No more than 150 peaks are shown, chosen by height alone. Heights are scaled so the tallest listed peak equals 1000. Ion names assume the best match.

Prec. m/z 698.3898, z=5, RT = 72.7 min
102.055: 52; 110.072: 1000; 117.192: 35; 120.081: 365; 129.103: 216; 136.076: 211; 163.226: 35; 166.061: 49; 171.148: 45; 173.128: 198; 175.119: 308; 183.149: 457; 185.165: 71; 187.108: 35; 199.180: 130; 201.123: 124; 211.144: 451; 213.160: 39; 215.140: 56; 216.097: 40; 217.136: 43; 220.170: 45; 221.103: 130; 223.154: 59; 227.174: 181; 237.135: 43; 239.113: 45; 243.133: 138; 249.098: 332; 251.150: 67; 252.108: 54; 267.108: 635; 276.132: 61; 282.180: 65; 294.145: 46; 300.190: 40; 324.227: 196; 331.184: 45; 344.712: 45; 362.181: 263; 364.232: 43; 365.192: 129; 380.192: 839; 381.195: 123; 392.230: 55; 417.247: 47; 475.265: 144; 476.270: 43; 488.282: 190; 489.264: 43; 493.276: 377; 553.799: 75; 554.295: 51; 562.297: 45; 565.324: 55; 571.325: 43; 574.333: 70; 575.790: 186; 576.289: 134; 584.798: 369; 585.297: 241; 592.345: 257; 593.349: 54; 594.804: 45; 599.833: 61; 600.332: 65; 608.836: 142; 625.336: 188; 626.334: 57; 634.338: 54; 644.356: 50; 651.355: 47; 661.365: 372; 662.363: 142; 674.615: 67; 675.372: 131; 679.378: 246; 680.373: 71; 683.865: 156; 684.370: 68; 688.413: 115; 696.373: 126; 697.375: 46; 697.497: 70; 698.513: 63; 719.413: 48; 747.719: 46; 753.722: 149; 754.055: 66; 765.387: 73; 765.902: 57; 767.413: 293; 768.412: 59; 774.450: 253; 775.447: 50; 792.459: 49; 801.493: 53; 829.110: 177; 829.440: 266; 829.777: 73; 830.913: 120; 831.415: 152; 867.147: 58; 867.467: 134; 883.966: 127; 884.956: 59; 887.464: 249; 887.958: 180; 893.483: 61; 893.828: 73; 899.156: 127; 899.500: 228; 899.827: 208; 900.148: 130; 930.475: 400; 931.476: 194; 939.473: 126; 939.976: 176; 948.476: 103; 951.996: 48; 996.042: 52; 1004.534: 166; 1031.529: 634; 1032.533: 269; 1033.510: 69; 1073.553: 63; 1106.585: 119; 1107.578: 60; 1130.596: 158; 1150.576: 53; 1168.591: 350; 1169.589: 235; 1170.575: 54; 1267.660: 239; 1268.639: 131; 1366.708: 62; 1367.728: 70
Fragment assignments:
ion	m/z
y1+ +R	175.119
y3+ +LE	417.247
y4+ +A	488.282
y5+ +H	625.336
y6+ +A	696.373
y7+ +A	767.413
y8+ +Y	930.475
y9+ +T	1031.529
y10+ +H	1168.591
y10++	584.798
y11+ +V	1267.660
y11++	634.338
y12+ +V	1366.708
y12++	683.865
y16++	883.966
y18++ +LQ	1004.534
y20+++ +NH	753.722
y22+++ +LI	829.110
y24+++ +PL	899.156
b2+ +EH	267.108
b3+ +L	380.192
b4+ +L	493.276
b5+ +V	592.345
b6+ +S	679.378
b7+ +I	792.459
b15+++	574.333
y10-H2O+	1150.576
y10-H2O++	575.790
y17-NH3++	939.473
b2-H2O+	249.098
b3-H2O+	362.181
b4-H2O+	475.265
b6-H2O+	661.365
b6-H2O++	331.184
b7-H2O+	774.450
b18-NH3++	996.042
a1+	102.055
a2+	239.113
internal SI-CO	173.128
internal IP-CO	183.149
internal LV-CO	185.165
internal VS	187.108
internal LL-CO	199.180
internal SI	201.123
internal IP	211.144
internal LV	213.160
internal LE-CO	215.140
internal HL-CO	223.154
internal LL	227.174
internal VH	237.135
internal LE	243.133
internal HL	251.150
internal NH	252.108
internal LVS-H2O	282.180
internal LVS	300.190
internal IPL	324.227
internal HLL	364.232
internal INH	365.192
internal PLLINH	688.413
imm(H)	110.072
imm(Y)	136.076
b3+ isotope	381.195
b4-H2O+ isotope	476.270
y10-H2O++ isotope	576.289
y10++ isotope	585.297
b5+ isotope	593.349
y5+ isotope	626.334
b6-H2O+ isotope	662.363
y12++ isotope	684.370
y6+ isotope	697.375
y20+++ isotope	754.055
y7+ isotope	768.412
b7-H2O+ isotope	775.447
y22+++ isotope	829.440
y22+++ 2nd isotope	829.777
y8+ isotope	931.476
y17-NH3++ isotope	939.976
y9+ isotope	1032.533
y10+ isotope	1169.589
Sequences that fit:
* EHLLVSIPLLINHLQAESIVVHTYAAHALER with an M+1 precursor (low)
* EHLLVSIPLLIN(deam)HLQAESIVVHTYAAHALER (very low)
* EHLLVSIPLLINHLQ(deam)AESIVVHTYAAHALER (very low)
Protein: Exportin-2 (CSE1L, P55060)
Protein's organism: Homo sapiens

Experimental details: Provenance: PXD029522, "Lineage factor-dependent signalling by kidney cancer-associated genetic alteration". Derived from Homo sapiens. Recorded for this sample: material: cells; health: clear cell renal cell carcinoma; treatment: anti-PAX8 pull-down. For digestion, trypsin was used. The instrument in this experiment was Q Exactive; ions were fragmented by HCD.